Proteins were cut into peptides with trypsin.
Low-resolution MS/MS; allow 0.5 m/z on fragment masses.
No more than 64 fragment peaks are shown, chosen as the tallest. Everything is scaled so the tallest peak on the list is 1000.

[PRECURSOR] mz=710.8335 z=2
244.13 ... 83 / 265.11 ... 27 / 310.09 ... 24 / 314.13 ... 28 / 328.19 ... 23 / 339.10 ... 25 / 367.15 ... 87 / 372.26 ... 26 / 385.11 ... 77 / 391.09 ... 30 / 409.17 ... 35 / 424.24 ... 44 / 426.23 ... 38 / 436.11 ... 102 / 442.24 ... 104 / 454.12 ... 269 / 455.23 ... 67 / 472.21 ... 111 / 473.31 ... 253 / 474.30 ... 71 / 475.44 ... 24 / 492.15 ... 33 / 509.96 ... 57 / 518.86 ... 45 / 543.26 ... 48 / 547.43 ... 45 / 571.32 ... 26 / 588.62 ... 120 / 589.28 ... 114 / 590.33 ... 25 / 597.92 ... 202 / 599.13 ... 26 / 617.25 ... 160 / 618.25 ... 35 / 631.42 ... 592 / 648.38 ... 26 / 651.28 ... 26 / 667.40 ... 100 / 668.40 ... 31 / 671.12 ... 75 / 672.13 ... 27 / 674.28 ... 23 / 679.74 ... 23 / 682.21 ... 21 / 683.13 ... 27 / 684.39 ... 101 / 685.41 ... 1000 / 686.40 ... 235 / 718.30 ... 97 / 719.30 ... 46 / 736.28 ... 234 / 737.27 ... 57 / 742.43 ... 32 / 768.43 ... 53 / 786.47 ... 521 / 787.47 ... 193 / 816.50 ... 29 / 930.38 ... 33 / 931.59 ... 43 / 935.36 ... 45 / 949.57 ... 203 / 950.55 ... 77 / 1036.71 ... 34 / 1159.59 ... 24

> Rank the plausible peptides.
[-17.0265]-QDTGSYTPDTKPK (firm, 99%)

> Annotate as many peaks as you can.
244.13 -> y2 | 310.09 -> b3-H2O | 328.19 -> b3 | 367.15 -> b4-H2O | 372.26 -> y3 | 385.11 -> b4 | 454.12 -> b5-H2O | 472.21 -> b5 | 473.31 -> y4 | 474.30 -> y4 13C | 518.86 -> y9++ | 547.43 -> y10++ | 571.32 -> y5-NH3 | 597.92 -> y11++ | 617.25 -> b6-H2O | 667.40 -> y6-H2O | 685.41 -> y6 | 686.40 -> y6 13C | 718.30 -> b7-H2O | 736.28 -> b7 | 737.27 -> b7 13C | 768.43 -> y7-H2O | 786.47 -> y7 | 787.47 -> y7 13C | 930.38 -> b9-H2O | 931.59 -> y8-H2O | 949.57 -> y8 | 950.55 -> y8 13C | 1159.59 -> b11-H2O

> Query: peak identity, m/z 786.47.
For m/z 786.47, the assignment is y7: the last 7 residues (TPDTKPK), charge 1+.